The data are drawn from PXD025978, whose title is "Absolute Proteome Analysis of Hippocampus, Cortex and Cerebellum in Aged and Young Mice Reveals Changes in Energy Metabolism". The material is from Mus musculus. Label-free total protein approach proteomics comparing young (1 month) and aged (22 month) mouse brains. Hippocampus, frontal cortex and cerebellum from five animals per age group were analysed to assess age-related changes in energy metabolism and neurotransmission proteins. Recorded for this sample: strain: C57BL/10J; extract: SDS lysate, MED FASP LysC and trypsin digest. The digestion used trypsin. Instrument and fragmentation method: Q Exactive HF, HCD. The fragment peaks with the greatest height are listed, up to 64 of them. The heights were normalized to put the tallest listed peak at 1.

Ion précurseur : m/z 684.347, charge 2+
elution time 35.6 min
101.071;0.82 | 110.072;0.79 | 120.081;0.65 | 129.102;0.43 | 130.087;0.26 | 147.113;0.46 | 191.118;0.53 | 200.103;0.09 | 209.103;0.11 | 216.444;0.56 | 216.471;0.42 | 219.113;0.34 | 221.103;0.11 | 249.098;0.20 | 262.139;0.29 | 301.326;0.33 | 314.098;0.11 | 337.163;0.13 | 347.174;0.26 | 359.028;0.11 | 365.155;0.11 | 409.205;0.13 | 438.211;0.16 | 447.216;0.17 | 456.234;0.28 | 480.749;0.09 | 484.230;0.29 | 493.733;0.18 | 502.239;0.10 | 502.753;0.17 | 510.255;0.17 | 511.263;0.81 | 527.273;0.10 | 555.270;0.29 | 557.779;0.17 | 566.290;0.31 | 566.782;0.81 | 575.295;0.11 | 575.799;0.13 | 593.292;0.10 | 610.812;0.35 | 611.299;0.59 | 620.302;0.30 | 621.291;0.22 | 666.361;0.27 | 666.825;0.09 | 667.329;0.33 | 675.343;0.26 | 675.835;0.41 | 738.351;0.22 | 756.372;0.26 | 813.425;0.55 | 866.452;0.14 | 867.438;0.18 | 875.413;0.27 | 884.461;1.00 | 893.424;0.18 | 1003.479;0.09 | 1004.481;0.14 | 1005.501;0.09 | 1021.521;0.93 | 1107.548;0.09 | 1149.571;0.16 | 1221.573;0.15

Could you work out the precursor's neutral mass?
By the relation M = (m/z − 1.00728) × 2, M is 1366.679 Da.

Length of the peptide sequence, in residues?
Length: 11 residues.

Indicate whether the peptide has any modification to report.
No.

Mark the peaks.
y7 (884.461), y8 (1021.521), imm. Q (101.071), y8 2+ (511.263), y9-NH3 2+ (566.782), imm. H (110.072), imm. F (120.081), b10 2+ (611.299), y6 (813.425), a2 (191.118), y1 (147.113), y1-H2O (129.102), precursor-NH3 2+ (675.835), y10 2+ (610.812), b2 (219.113), y9-H2O 2+ (566.290), b5 (555.270), y2 (262.139), b4 (484.230), a4 (456.234), y5 (666.361), y1-NH3 (130.087), b3 (347.174), precursor-H2O 2+ (675.343), y7-NH3 (867.438), y4 (510.255), y8-NH3 2+ (502.753), y9 (1149.571), b10 (1221.573), y7-H2O (866.452), internal-AQH (337.163), y9 2+ isotope (575.799), y3 (409.205), y9 2+ (575.295), internal-HA (209.103), a5 (527.273), internal-AQ (200.103)

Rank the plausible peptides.
FAQHAFRTFDK
Certainty: 0.99

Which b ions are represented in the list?
b2, b3, b4, b5 and b10.

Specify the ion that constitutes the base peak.
Assignment for m/z 884.461: y7, i.e. the last 7 residues (AFRTFDK), charge 1+.

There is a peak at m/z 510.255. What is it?
You are looking at y4 at m/z 510.255, which corresponds to the last 4 residues (TFDK), charge 1+.